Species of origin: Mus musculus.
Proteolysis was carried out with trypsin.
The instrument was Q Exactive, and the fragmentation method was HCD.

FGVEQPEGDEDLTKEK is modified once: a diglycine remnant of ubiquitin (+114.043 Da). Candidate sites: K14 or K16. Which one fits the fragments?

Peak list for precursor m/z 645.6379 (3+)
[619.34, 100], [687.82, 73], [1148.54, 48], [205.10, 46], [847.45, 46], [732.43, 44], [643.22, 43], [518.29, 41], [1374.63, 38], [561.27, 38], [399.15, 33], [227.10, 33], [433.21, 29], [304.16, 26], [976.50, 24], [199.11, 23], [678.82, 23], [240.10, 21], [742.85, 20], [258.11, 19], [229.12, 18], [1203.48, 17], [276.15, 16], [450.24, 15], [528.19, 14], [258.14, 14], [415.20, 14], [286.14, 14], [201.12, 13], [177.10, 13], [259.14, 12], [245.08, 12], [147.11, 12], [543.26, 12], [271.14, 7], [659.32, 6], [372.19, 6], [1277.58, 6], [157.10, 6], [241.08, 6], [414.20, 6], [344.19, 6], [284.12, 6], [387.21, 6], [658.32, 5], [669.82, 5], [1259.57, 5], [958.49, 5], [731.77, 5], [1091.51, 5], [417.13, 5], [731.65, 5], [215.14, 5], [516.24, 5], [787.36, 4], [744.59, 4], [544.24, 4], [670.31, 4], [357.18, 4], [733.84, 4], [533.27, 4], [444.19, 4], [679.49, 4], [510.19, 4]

When tested against y1 at 147.11 and y2 at 276.15, the placement at K14 holds and the placement at K16 does not. Answer: K14 (FGVEQPEGDEDLTK[GG]EK).

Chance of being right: 99%
Ion assignments: y4 at 619.34; y11^2+ at 687.82; y9 at 1148.54; b2 at 205.10; y6 at 847.45; y5 at 732.43; internal PEGDED at 643.22; y3 at 518.29; y11 at 1374.63; b5 at 561.27; internal PEGD at 399.15; internal PE at 227.10; b4 at 433.21; b3 at 304.16; y7 at 976.50; internal PE-CO at 199.11; y11-H2O^2+ at 678.82; internal EQ-H2O at 240.10; y12-H2O^2+ at 742.85; internal EQ at 258.11; internal VE at 229.12; b11 at 1203.48; y2 at 276.15; internal PEGDE at 528.19; y2-H2O at 258.14; b4-H2O at 415.20; internal GVE at 286.14; internal VE-CO at 201.12; a2 at 177.10; internal DE at 245.08; y1 at 147.11; b5-H2O at 543.26; internal K[GG]E at 372.19; y10 at 1277.58; internal GV at 157.10; internal GVEQ at 414.20; internal TK[GG] at 344.19; internal PEG at 284.12; b6 at 658.32; y10-H2O at 1259.57; y7-H2O at 958.49; y8 at 1091.51; internal GDED at 417.13; internal LT at 215.14; b7 at 787.36; b5-NH3 at 544.24; internal VEQ at 357.18; a5 at 533.27